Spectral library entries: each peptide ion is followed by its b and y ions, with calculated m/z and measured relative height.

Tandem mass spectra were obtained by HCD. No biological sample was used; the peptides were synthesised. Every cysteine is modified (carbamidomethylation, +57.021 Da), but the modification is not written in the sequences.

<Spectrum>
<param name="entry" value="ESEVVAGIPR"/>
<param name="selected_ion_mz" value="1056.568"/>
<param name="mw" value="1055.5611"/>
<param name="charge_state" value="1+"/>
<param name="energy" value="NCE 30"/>
<mz>175.119 272.172 346.124 442.277 445.193 544.261 615.298 672.320 711.451 785.404 927.526</mz>
<relInt>0.27 1.00 0.34 0.29 0.50 0.29 0.22 0.74 0.87 0.22 0.92</relInt>
<ion>"y1" "y2" "b3" "y4" "b4" "b5" "b6" "b7" "y7" "b8" "y9"</ion>
</Spectrum>

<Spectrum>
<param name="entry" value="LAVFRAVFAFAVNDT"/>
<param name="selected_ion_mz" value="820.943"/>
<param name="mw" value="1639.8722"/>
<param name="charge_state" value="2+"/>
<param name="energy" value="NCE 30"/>
<mz>120.066 185.128 235.092 284.197 349.135 379.240 448.204 452.774 488.292 519.241 561.827 587.366 597.345 658.404 666.309 757.472 761.414 904.540 975.577 1122.646 1193.683 1210.621 1292.751 1357.690 1406.794 1456.758</mz>
<relInt>0.08 0.19 0.23 0.06 0.47 0.03 0.17 0.10 0.32 0.12 0.23 0.10 0.14 0.10 0.07 0.50 0.05 0.43 0.94 0.78 1.00 0.02 0.66 0.04 0.07 0.03</relInt>
<ion>"y1" "b2" "y2" "b3" "y3" "b7^2" "y4" "b8^2" "b9^2" "y5" "b10^2" "b5" "b11^2" "b6" "y6" "b7" "b14^2" "b8" "b9" "b10" "b11" "y11" "b12" "y12" "b13" "y13"</ion>
</Spectrum>

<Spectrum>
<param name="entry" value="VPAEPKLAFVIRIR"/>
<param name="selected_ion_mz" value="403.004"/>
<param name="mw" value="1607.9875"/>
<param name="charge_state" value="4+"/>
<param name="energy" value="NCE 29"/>
<mz>175.119 197.128 397.208 402.266 404.936 437.785 471.629 494.327 503.980 558.374 606.901 671.422 706.940</mz>
<relInt>0.03 0.01 0.02 0.06 0.31 0.15 0.12 0.22 1.00 0.08 0.58 0.15 0.18</relInt>
<ion>"y1" "b2" "b4" "y6^2" "y10^3" "y7^2" "y12^3" "y8^2" "y13^3" "y9^2" "y10^2" "y11^2" "y12^2"</ion>
</Spectrum>

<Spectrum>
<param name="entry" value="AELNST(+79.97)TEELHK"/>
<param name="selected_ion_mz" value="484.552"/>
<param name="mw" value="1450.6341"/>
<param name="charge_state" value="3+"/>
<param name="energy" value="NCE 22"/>
<mz>147.113 201.087 284.172 314.171 378.698 397.256 428.214 512.721 526.298 569.742 626.284 655.341 690.806 756.389 1024.435</mz>
<relInt>0.05 0.41 0.02 0.04 0.02 0.02 0.01 0.06 0.03 0.25 1.00 0.03 0.11 0.02 0.02</relInt>
<ion>"y1" "b2" "y2" "b3" "y6^2" "y3" "b4" "y8^2" "y4" "y9^2" "y10^2" "y5" "y11^2" "y6" "y8"</ion>
</Spectrum>